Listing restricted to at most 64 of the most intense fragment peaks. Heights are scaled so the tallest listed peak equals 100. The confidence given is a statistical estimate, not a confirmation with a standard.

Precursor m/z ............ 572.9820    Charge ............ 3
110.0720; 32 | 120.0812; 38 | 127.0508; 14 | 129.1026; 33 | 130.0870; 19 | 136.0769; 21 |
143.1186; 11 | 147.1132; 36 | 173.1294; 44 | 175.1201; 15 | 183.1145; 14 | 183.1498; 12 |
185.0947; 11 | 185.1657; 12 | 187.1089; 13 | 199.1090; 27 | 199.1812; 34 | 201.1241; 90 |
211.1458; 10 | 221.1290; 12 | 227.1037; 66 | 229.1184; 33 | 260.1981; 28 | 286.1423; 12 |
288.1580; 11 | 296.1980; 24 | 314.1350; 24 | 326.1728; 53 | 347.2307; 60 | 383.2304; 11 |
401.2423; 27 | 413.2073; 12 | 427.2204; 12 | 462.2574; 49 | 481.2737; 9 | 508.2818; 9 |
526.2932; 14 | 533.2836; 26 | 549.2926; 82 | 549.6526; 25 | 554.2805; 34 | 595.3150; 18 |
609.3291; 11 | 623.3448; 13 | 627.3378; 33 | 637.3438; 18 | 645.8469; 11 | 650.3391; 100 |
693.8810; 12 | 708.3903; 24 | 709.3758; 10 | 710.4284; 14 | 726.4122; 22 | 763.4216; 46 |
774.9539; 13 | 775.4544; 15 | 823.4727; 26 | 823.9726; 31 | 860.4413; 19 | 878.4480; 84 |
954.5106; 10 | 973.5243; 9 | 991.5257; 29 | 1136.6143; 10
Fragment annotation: 129.1026 [y1-H2O], 130.0870 [y1-NH3], 147.1132 [y1], 173.1294 [a2], 183.1145 [b2-H2O], 185.0947 [internal SP], 199.1090 [internal PE-CO], 201.1241 [b2], 227.1037 [internal PE], 229.1184 [internal EV], 260.1981 [y2], 288.1580 [internal SLS], 296.1980 [b3-H2O], 314.1350 [internal SPE], 326.1728 [internal PEV], 347.2307 [y3], 383.2304 [b4-H2O], 401.2423 [b4], 413.2073 [internal SPEV], 427.2204 [internal LSPE], 462.2574 [y4], 549.2926 [y5], 554.2805 [internal PEVLD], 609.3291 [b6-H2O], 627.3378 [b6], 650.3391 [y6], 708.3903 [b7-H2O], 726.4122 [b7], 763.4216 [y7], 860.4413 [y8-H2O], 878.4480 [y8], 954.5106 [b9], 973.5243 [y9-H2O], 991.5257 [y9]
Best candidate: LSLSPEVLDLTSN[+0.9840]SLK
Chance of being right: 99%
Formula: C75H129N17O28; Monoisotopic mass: 1715.9193 Da; Mass error: +2.8 ppm; Explained intensity: 70%; Backbone bonds with an ion: 12 of 15; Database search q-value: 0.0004; Neutral mass: 1715.924 Da; Order not shown by the fragments: L1-S2, L3-S4, P5-E6

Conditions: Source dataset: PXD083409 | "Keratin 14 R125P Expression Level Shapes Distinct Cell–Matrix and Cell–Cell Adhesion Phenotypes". The sample was prepared from Homo sapiens. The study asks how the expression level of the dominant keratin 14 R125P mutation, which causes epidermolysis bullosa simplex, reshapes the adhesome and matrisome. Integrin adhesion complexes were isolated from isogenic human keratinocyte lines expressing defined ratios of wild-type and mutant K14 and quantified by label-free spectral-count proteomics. Experimental condition: material: integrin adhesion complexes from keratinocytes; time: 72 h culture; extract: DTBP-crosslinked integrin adhesion complex isolation, in-gel trypsin digestion. The digest was prepared with trypsin. The data come from Q Exactive HF.